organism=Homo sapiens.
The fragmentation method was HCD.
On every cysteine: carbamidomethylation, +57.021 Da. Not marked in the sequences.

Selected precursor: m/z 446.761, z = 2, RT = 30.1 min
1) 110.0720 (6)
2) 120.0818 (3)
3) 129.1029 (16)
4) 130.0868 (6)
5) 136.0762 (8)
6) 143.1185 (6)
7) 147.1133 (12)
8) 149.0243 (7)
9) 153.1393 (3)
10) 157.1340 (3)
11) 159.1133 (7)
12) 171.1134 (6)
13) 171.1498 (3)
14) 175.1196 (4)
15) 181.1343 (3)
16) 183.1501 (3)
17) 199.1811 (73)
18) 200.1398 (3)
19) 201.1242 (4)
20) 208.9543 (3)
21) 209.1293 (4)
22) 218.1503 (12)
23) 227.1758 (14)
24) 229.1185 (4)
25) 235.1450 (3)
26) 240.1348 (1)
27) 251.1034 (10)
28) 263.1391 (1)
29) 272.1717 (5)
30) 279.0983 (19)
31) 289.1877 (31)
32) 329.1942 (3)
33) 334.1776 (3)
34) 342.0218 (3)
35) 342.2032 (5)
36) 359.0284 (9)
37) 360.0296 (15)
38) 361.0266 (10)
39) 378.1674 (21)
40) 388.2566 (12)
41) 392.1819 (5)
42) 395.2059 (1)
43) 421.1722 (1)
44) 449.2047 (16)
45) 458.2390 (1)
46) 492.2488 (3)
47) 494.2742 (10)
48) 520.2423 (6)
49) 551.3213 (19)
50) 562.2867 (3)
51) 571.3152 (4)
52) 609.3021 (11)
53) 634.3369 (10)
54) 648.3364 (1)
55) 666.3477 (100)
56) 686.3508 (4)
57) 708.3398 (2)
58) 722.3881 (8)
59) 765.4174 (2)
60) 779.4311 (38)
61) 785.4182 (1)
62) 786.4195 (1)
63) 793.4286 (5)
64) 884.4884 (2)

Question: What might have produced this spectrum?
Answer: LLDYVAAK
Conf.: near certain, 99%
Alternative assignments: none

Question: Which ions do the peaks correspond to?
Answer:
* 147.1133 = y1+
* 218.1503 = y2+
* 289.1877 = y3+
* 388.2566 = y4+
* 551.3213 = y5+
* 666.3477 = y6+
* 779.4311 = y7+
* 227.1758 = b2+
* 342.2032 = b3+
* 129.1029 = y1-H2O+
* 130.0868 = y1-NH3+
* 200.1398 = y2-H2O+
* 201.1242 = y2-NH3+
* 648.3364 = y6-H2O+
* 199.1811 = a2+
* 143.1185 = int(VA-CO)
* 171.1134 = int(VA)
* 229.1185 = int(LD)
* 235.1450 = int(YV-CO)
* 251.1034 = int(DY-CO)
* 263.1391 = int(YV)
* 279.0983 = int(DY)
* 334.1776 = int(YVA)
* 378.1674 = int(DYV)
* 392.1819 = int(LDY)
* 449.2047 = int(DYVA)
* 136.0762 = imm Y

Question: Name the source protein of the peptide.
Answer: Meiotic recombination protein DMC1/LIM15 homolog (DMC1, Q14565), residues 202 to 209.

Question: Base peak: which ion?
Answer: You are looking at y6+ at m/z 666.3477, which corresponds to the last 6 residues (DYVAAK), charge 1+.